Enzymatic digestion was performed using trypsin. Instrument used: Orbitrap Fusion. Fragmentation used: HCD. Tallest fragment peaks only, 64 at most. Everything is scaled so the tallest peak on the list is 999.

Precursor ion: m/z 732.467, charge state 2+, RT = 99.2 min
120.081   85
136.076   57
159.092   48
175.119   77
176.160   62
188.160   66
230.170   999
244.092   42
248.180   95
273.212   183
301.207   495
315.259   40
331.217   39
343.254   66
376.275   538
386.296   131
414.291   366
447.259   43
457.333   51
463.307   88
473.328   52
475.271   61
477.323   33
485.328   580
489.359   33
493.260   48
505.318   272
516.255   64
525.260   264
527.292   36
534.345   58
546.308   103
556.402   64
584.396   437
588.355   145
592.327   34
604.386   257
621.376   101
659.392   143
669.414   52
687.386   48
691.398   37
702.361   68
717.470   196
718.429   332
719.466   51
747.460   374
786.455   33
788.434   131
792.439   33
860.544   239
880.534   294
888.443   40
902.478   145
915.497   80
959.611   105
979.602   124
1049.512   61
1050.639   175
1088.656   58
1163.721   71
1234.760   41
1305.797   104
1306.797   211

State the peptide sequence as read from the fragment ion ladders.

The precursor appears at m/z 732.467 with charge 2+; its neutral mass is 1462.919 Da.

y series, C-terminal residue first, counted from water plus a proton (19.018):
y1 376.275: +357.257 = K(+229.16)
y2 505.318: +129.043 = E
y3 604.386: +99.068 = V
y4 717.470: +113.084 = L/I
y5 880.534: +163.064 = Y
y6 979.602: +99.068 = V
y7 1050.639: +71.037 = A
y8 1163.721: +113.082 = L/I
Gap from the last y ion to MH+: 300.21 = A with the terminal +229.16

Here is the b series, read from the N-terminus and starting from a proton (1.007):
b1 301.207: +300.200 = A with the terminal +229.16
b2 414.291: +113.084 = L/I
b3 485.328: +71.037 = A
b4 584.396: +99.068 = V
b5 747.460: +163.064 = Y
b6 860.544: +113.084 = L/I
b7 959.611: +99.067 = V
b8 1088.656: +129.045 = E
From the last b ion up to MH+ less water: 357.26 = K(+229.16)

It matches (+229.16)-AIAVYLVEK(+229.16), which is 1462.916 Da by calculation. The steps do not tell L from I, so the letters chosen there are not shown by the ladders.

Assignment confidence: 99%
Peaks accounted for:
* 376.275 = y1
* 505.318 = y2
* 604.386 = y3
* 717.470 = y4
* 880.534 = y5
* 979.602 = y6
* 1050.639 = y7
* 1163.721 = y8
* 301.207 = b1
* 414.291 = b2
* 485.328 = b3
* 584.396 = b4
* 747.460 = b5
* 860.544 = b6
* 959.611 = b7
* 1088.656 = b8
* 273.212 = a1
* 386.296 = a2
* 457.333 = a3
* 556.402 = a4
* 719.466 = a5
* 447.259 = int(IAVY)
* 136.076 = imm(Y)
* 230.170 = tag ion